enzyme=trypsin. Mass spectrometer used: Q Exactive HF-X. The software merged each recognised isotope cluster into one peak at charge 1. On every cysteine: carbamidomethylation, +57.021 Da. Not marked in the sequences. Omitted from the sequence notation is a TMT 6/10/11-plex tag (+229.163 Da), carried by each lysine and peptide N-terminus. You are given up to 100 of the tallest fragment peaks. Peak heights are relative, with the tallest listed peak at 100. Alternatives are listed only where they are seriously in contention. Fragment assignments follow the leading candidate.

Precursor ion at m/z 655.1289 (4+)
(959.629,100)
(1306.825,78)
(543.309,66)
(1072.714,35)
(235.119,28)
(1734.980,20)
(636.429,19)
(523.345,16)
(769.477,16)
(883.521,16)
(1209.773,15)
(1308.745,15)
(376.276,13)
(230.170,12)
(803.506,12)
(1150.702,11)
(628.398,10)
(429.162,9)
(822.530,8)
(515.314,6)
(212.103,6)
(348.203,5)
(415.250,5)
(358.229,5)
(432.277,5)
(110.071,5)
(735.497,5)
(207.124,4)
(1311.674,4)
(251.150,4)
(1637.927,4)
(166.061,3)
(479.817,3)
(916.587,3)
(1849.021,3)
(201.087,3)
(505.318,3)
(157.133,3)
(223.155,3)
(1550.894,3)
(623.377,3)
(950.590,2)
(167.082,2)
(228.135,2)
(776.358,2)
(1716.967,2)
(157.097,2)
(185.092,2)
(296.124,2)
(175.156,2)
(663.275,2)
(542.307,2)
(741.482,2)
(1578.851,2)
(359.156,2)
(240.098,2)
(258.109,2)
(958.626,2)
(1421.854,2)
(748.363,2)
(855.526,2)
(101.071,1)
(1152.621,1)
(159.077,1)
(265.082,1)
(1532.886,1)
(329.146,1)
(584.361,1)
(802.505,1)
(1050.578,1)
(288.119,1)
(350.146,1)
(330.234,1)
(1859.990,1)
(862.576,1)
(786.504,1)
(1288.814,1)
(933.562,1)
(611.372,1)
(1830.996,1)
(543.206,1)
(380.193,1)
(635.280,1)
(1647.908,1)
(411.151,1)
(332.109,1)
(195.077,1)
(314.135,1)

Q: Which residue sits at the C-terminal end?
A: Lysine [K].

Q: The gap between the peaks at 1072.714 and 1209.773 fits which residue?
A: The spacing of 137.059 matches histidine (H), whose residue mass is 137.059.

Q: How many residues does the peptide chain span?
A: Residues: 17.

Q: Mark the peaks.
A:
- immonium Q, 101.071
- immonium H, 110.071
- internal PS-CO, 157.097
- internal PS-H2O, 167.082
- internal PS, 185.092
- internal PH-CO, 207.124
- internal NP, 212.103
- internal HL-CO, 223.155
- internal IN, 228.135
- whole tag, 230.170
- internal PH, 235.119
- internal HL, 251.150
- internal PSE-H2O, 296.124
- internal PSE, 314.135
- a(1), 330.234
- internal SED, 332.109
- internal PHL, 348.203
- internal DPH, 350.146
- b(1), 358.229
- y(1), 376.276
- b(2), 415.250
- internal PSED, 429.162
- y(2), 505.318
- a(3), 515.314
- b(3), 543.309
- internal PKE, 584.361
- internal PSEDPH, 663.275
- a(5), 741.482
- b(5), 769.477
- a(6), 855.526
- y(3), 862.576
- b(6), 883.521
- y(4), 959.629
- b(8)-NH3, 1050.578
- y(5), 1072.714
- y(6), 1209.773
- y(7)-H2O, 1288.814
- y(7), 1306.825
- b(10), 1311.674
- y(8), 1421.854
- y(9)-H2O, 1532.886
- y(9), 1550.894
- y(10), 1637.927
- y(11)-H2O, 1716.967
- y(11), 1734.980
- y(12)-H2O, 1830.996
- y(12), 1849.021

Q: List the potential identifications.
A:
* QGQIINPSEDPHLPKEK (99%)

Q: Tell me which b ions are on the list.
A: b1, b2, b3, b5, b6 and b10.

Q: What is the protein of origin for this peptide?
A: 2-oxoisovalerate dehydrogenase subunit alpha, mitochondrial (BCKDHA, P12694), residues 85 to 101.